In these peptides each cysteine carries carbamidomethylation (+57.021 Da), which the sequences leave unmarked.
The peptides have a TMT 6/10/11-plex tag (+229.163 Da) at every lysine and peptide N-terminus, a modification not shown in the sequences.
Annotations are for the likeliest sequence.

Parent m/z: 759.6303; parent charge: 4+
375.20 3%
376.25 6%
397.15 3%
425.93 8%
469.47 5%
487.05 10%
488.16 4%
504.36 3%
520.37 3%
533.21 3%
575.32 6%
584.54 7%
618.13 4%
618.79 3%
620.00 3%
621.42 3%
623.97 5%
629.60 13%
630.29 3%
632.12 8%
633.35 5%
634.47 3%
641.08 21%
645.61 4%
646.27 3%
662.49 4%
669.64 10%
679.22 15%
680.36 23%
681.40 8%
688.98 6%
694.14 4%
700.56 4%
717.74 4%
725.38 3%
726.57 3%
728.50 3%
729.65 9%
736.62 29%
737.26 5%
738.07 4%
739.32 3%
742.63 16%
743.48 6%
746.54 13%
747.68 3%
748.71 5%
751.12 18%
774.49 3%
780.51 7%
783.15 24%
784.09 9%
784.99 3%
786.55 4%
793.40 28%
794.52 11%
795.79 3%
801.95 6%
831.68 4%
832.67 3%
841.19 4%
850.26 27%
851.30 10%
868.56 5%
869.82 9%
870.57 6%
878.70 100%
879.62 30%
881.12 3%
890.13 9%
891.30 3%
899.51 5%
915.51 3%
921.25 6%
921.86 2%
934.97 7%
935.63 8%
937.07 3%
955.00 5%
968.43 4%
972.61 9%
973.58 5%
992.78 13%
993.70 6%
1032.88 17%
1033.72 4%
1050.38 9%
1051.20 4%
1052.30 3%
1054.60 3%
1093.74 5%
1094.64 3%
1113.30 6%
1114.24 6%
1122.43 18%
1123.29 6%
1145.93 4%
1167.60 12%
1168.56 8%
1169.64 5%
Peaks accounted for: 504.36 is y4+; 746.54 is y6+ +LE; 972.61 is y8+ +PE; 629.60 is y10++ +RE; 679.22 is y11++ +V; 736.62 is y12++ +D; 878.70 is y15++ +GNI; 992.78 is y17++ +DI; 1050.38 is y18++ +D; 729.65 is y19+++ +S; 1122.43 is y20++ +G; 533.21 is b3+ +DTS; 680.36 is b4+ +F; 793.40 is b5+ +L; 1167.60 is b9+; 641.08 is b10++ +I; 783.15 is b13++ +GNI; 890.13 is b15++ +DV; 1032.88 is b17++ +RE; 850.26 is y14++ or b6+; 681.40 is b4+ isotope; 747.68 is y6+ isotope; 794.52 is b5+ isotope; 973.58 is y8+ isotope; 1168.56 is b9+ isotope
Putative peptide: DTSFLGSDDIGNIDVREPELEDLTR
P(correct): 99%
Also possible: n/a
Modifications: only the fixed ones | Mass error: -0.4 ppm | Intensity explained: 52% | Cleavages seen: 14 of 24 | Source protein: E3 SUMO-protein ligase RanBP2 (RANBP2, P49792) | Residues: 397-421 | Organism: Homo sapiens | Neutral mass: 3034.492 Da | Stretches of unproven order: D1-S3, G11-I13, R16-E17, P18-E19, L20-E21, D22-R25

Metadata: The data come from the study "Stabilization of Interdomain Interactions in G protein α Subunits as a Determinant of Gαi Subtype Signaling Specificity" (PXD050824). Organism of origin: Homo sapiens. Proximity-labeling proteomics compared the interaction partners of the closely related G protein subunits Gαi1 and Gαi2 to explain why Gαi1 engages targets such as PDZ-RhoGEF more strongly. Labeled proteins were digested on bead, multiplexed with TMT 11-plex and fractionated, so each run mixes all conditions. On-bead tryptic digestion of proximity-labeled proteins, TMT 11-plex labeling, high-pH reversed-phase fractionation into eight fractions; nanoLC C18 50 cm, Orbitrap Fusion with multinotch SPS-MS3 quantitation. Protease: trypsin. Which instrument and fragmentation? Orbitrap Fusion and CID. The fragment scans are low resolution (about ±0.5 m/z).